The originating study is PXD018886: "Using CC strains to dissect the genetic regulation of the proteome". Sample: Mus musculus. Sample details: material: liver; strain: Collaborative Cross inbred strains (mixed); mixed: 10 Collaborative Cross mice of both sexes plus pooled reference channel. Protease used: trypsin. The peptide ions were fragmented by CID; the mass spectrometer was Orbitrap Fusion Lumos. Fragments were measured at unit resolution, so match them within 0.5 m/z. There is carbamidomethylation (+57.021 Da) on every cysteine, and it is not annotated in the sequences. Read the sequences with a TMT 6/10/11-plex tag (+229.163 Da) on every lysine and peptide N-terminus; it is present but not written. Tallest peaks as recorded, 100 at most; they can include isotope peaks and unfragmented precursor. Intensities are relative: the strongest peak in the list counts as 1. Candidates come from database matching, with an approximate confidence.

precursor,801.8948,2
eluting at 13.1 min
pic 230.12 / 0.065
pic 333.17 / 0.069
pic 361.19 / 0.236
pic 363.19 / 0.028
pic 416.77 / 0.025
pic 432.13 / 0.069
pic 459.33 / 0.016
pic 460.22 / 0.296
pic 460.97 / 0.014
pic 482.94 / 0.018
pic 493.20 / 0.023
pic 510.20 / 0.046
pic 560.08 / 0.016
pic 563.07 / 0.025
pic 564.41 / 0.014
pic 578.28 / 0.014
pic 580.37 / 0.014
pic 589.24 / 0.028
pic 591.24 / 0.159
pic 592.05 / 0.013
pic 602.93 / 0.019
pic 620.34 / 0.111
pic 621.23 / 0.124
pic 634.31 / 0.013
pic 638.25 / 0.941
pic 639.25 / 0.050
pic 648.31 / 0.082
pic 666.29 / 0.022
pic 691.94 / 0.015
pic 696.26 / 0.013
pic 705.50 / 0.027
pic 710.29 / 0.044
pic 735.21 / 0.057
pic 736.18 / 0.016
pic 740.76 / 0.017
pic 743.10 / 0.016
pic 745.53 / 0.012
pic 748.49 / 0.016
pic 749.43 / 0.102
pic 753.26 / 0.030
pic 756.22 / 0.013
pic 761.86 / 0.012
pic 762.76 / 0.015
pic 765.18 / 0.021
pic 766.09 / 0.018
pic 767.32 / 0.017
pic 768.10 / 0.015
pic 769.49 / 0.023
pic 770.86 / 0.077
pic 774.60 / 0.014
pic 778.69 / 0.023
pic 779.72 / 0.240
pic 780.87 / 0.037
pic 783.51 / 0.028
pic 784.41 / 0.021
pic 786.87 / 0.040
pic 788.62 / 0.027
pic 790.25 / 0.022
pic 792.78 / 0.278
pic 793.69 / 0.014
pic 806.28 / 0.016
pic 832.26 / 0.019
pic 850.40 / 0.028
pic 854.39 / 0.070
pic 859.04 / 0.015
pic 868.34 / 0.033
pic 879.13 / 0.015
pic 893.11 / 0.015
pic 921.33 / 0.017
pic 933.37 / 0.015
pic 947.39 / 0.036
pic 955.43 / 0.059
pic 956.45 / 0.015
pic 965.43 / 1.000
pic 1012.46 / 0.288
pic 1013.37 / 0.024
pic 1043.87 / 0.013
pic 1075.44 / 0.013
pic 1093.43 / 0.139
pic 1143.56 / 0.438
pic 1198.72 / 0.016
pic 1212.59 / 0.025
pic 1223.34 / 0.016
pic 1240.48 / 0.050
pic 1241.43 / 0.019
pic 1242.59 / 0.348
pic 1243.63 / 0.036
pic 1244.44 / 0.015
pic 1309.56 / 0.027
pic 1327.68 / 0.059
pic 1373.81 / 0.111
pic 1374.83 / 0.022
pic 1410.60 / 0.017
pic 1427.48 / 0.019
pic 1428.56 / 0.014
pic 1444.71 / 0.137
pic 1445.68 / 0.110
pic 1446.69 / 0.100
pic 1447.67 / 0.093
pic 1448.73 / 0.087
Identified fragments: y3 +STR (363.19) | y4 +F (510.20) | y5 +Q (638.25) | y6 +D (753.26) | y7 +T (854.39) | y8 +T (955.43) | y9 +G (1012.46) | y10 +M (1143.56) | y11 +V (1242.59) | b1 +M (361.19) | b2 +V (460.22) | b3 +M (591.24) | b4 +G (648.31) | b5 +T (749.43) | b6 +T (850.40) | b7 +D (965.43) | b8 +Q (1093.43) | b9 +F (1240.48) | b10 +S (1327.68) | y4-NH3 (493.20) | y5-NH3 (621.23) | b7-H2O (947.39) | b10-H2O (1309.56) | a1 (333.17) | a9 (1212.59) | a4 or y5-H2O (620.34) | precursor-H2O++ (792.78) | b3 M+1 (592.05) | y5 M+1 (639.25) | y8 M+1 (956.45) | y9 M+1 (1013.37) | b9 M+1 (1241.43) | y11 M+1 (1243.63)
Top candidate: MVMGTTDQFSTR
Confidence: 0.99
Molecular formula: C64[13C]4H112N17[15N]O22S2
Bond coverage: 10 of 11
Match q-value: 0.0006
Protein match: Endoplasmic reticulum aminopeptidase 1 (Erap1, Q9EQH2)
Location: 863-874
Organism: Mus musculus
Measured neutral mass: 1601.775 Da
Termini: one end was not made by the enzyme
Residues the ladder does not order: T11-R12